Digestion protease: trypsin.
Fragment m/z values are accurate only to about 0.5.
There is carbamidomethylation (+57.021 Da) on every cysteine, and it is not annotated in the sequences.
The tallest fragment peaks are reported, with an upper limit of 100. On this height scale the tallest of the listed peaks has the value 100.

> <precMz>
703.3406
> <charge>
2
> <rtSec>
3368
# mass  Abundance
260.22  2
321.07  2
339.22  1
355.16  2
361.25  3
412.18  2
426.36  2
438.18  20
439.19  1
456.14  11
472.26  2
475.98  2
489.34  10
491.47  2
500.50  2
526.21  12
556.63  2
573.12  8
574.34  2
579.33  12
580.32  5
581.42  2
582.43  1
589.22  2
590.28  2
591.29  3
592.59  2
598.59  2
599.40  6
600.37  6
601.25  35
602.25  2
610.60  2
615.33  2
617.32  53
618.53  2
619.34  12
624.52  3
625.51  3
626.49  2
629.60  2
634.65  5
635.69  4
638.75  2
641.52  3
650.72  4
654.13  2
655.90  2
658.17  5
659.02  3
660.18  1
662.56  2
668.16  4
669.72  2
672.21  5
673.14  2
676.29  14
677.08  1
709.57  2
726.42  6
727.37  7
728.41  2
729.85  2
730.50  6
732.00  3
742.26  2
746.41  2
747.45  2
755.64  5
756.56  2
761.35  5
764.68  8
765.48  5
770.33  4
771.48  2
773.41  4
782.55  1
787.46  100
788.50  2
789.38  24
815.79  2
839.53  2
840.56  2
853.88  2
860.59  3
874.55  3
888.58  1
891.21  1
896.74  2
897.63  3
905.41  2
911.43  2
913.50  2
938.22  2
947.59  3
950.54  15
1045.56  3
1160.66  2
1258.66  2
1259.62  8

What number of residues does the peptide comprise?
12 residues long.

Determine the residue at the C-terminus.
Lysine, symbol K.

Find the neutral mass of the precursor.
Mass (neutral) 1404.667 Da, computed as (m/z − 1.00728) × 2.

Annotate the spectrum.
b3 355.16
y3 361.25
b4-H2O 438.18
b4 456.14
y4-NH3 472.26
y4 489.34
y9(2+) 526.21
a5 591.29
y5-H2O 599.40
y5-NH3 600.37
b5-H2O 601.25
y5 617.32
b5 619.34
b6 676.29
y6 730.50
a7 761.35
y7 787.46
y7 iso1 788.50
b7 789.38
y8 950.54
b9 1045.56
b10 1160.66
b11 1259.62

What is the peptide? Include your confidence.
(-17.03)-QGWTYGIQQDVK, 0.99

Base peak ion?
At m/z 787.46 the ion is y7, which denotes the last 7 residues (GIQQDVK), charge 1+.

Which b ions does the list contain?
b3, b4, b5, b6, b7, b9, b10 and b11.